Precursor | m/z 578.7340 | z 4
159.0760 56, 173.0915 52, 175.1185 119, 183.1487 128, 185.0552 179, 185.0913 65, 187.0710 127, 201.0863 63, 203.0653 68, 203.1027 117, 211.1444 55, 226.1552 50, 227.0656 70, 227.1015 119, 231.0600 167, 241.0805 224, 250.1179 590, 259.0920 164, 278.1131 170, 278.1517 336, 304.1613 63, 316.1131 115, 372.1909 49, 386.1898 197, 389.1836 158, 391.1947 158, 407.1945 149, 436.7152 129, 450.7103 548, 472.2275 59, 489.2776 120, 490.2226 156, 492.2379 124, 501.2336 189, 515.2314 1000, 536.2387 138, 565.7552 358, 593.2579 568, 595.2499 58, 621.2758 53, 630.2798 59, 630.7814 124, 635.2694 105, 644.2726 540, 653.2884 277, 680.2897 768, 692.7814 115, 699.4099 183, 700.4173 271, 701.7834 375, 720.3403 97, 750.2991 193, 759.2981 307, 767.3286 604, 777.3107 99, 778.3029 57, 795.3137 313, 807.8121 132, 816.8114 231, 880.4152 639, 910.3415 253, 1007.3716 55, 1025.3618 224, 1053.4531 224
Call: RRAEEEEEEEDDDSGEEMK [0.99]
Mods: none
Mass error: +1.7 ppm
Intensity explained: 59%
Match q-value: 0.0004
Peaks accounted for: 515.23: b8^2+, 680.29: y6, 593.26: y5, 450.71: b7^2+, 644.27: b10^2+, 701.78: b11^2+, 278.15: y2, 795.31: y7, 759.30: b12^2+, 910.34: y8, 816.81: b13^2+, 241.08: internal-EE-H2O, 1025.36: y9, 386.19: b6^2+, 750.30: b12-H2O^2+, 185.06: internal-DS-H2O, 231.06: internal-DD, 259.09: internal-EE, 389.18: y3-H2O, 407.19: y3, 536.24: y4, 807.81: b13-H2O^2+, 187.07: internal-GE, 316.11: internal-GEE, 692.78: b11-H2O^2+, 635.27: b10-H2O^2+, 777.31: y7-H2O, 203.07: internal-DS, 201.09: internal-AE, 159.08: internal-GE-CO, 173.09: internal-AE-CO

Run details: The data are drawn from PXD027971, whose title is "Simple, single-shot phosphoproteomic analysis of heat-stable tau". The study covers Macaca mulatta and Rattus norvegicus. Experimental condition: material: dorsolateral prefrontal cortex; time: 19.5 years of age; age group: aged, low tau phosphorylation; extract: heat-stable fraction, TiO2 phosphopeptide enrichment. Proteolysis: trypsin. Spectra were acquired on Q Exactive.